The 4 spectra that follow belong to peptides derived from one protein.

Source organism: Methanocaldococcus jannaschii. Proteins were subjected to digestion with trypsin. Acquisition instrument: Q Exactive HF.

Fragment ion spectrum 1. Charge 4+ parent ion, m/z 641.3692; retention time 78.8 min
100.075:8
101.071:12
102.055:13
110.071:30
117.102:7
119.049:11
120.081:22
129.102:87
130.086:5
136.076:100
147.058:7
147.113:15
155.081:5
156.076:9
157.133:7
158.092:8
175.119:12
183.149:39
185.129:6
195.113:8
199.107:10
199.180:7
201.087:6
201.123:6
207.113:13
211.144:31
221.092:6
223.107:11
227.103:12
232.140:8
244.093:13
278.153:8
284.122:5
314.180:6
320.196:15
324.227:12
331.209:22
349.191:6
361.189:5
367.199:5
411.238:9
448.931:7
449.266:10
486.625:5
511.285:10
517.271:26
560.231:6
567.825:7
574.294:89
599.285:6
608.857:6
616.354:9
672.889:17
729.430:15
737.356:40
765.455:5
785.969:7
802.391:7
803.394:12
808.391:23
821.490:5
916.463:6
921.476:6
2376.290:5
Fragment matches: 175.119 -> y1 +R, 232.140 -> y2 +G, 331.209 -> y3 +V, 517.271 -> y5 +GE, 574.294 -> y6 +G, 737.356 -> y7 +Y, 808.391 -> y8 +A, 921.476 -> y9 +L, 608.857 -> b12^2, 672.889 -> b13^2 +Q, 448.931 -> b13^3, 729.430 -> b14^2 +L, 486.625 -> b14^3, 785.969 -> b15^2 +I, 821.490 -> b16^2 +A, 158.092 -> y1-NH3, 314.180 -> y3-NH3, 157.133 -> internal IA-CO, 183.149 -> internal LP-CO, 185.129 -> internal IA, 211.144 -> internal LP, 221.092 -> internal YG, 244.093 -> internal GGE, 324.227 -> internal LPI, 101.071 -> Imm-Q, 102.055 -> Imm-E, 110.071 -> Imm-H, 136.076 -> Imm-Y, 449.266 -> b13^3 iso1
Proposed peptides:
1. AKLPILGICLGHQLIALAYGGEVGR (0.98)

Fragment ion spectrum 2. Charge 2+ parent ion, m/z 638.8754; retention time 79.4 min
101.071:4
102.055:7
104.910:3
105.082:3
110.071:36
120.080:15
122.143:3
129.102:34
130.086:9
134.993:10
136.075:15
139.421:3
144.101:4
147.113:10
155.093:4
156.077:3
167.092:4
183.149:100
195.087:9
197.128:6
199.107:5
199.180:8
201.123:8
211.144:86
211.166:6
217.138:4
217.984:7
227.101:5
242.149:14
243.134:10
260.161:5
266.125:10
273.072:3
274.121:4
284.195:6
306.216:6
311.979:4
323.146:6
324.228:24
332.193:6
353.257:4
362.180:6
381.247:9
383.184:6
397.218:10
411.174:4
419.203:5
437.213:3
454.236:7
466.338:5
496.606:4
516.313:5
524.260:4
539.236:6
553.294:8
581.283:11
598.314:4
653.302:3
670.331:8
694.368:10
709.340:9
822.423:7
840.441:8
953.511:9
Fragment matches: 260.161 -> y2 +QL, 397.218 -> y3 +H, 454.236 -> y4 +G, 670.331 -> y6 +CL, 840.441 -> y8 +GI, 953.511 -> y9 +L, 211.144 -> b2 +LP, 324.228 -> b3 +I, 242.149 -> y2-H2O, 243.134 -> y2-NH3, 437.213 -> y4-NH3, 653.302 -> y6-NH3, 306.216 -> b3-H2O, 183.149 -> a2, 167.092 -> internal GH-CO, 195.087 -> internal GH, 266.125 -> internal HQ, 274.121 -> internal GIC, 284.195 -> internal ILG, 323.146 -> internal GHQ, 381.247 -> internal PILG, 101.071 -> Imm-Q, 110.071 -> Imm-H
Proposed peptides:
1. LPILGICLGHQL (0.99)

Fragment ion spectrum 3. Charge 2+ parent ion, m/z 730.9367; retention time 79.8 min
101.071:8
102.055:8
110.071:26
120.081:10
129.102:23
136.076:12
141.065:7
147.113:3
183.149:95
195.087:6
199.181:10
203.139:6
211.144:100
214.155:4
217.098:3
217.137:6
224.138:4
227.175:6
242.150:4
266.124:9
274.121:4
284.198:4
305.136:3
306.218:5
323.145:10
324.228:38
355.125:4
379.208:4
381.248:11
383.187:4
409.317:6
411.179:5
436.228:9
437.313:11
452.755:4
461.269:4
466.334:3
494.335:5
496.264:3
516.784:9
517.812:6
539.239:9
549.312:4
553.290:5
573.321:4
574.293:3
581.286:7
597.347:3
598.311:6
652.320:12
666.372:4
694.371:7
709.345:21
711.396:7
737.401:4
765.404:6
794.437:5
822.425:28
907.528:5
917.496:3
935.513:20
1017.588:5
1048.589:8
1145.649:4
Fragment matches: 203.139 -> y2 +IA, 211.144 -> b2 +LP, 324.228 -> b3 +I, 437.313 -> b4 +L, 494.335 -> b5 +G, 1017.588 -> b10, 1145.649 -> b11 +Q, 306.218 -> b3-H2O, 183.149 -> a2, 409.317 -> a4, 195.087 -> internal GH, 199.181 -> internal IL-CO, 214.155 -> internal QL-CO, 227.175 -> internal IL, 242.150 -> internal QL, 266.124 -> internal HQ, 274.121 -> internal GIC, 284.198 -> internal ILG, 323.145 -> internal GHQ, 379.208 -> internal HQL, 381.248 -> internal PILG, 411.179 -> internal CLGH, 436.228 -> internal LGHQ, 597.347 -> internal PILGIC, 101.071 -> Imm-Q, 110.071 -> Imm-H
Proposed peptides:
1. LPILGICLGHQLIA (0.99)

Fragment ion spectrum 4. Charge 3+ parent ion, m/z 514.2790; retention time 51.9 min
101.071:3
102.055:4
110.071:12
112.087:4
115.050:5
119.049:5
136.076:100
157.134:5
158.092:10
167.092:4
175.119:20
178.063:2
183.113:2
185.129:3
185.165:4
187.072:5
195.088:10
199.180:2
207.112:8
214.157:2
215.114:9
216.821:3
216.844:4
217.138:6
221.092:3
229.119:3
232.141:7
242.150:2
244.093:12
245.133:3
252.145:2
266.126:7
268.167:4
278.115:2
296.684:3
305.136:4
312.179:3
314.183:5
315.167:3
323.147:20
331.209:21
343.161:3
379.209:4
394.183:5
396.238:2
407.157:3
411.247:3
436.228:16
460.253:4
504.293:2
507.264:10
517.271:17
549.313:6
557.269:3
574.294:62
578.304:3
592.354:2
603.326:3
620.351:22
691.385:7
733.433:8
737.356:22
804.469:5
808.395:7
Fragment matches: 175.119 -> y1 +R, 232.141 -> y2 +G, 331.209 -> y3 +V, 460.253 -> y4 +E, 517.271 -> y5 +G, 574.294 -> y6 +G, 737.356 -> y7 +Y, 808.395 -> y8 +A, 195.088 -> b2 +GH, 323.147 -> b3 +Q, 436.228 -> b4 +L, 549.313 -> b5 +I, 620.351 -> b6 +A, 733.433 -> b7 +L, 804.469 -> b8 +A, 158.092 -> y1-NH3, 215.114 -> y2-NH3, 314.183 -> y3-NH3, 557.269 -> y6-NH3, 305.136 -> b3-H2O, 603.326 -> b6-NH3, 167.092 -> a2, 592.354 -> a6, 115.050 -> internal GG, 157.134 -> internal IA-CO, 185.129 -> internal IA, 187.072 -> internal GE, 214.157 -> internal QL-CO, 221.092 -> internal YG, 229.119 -> internal EV, 242.150 -> internal QL, 244.093 -> internal GGE, 266.126 -> internal HQ, 278.115 -> internal YGG, 343.161 -> internal GGEV, 379.209 -> internal HQL, 407.157 -> internal YGGE, 101.071 -> Imm-Q, 102.055 -> Imm-E, 110.071 -> Imm-H, 112.087 -> Imm-R-NH3, 136.076 -> Imm-Y
Proposed peptides:
1. GHQLIALAYGGEVGR (0.99)

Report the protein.
GMP synthase [glutamine-hydrolyzing] subunit A (guaAA, Q58970).

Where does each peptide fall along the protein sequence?
AKLPILGICLGHQLIALAYGGEVGR (68-92), LPILGICLGHQL (70-81), LPILGICLGHQLIA (70-83), GHQLIALAYGGEVGR (78-92).

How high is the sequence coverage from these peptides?
They cover 25 of 188 residues (13%).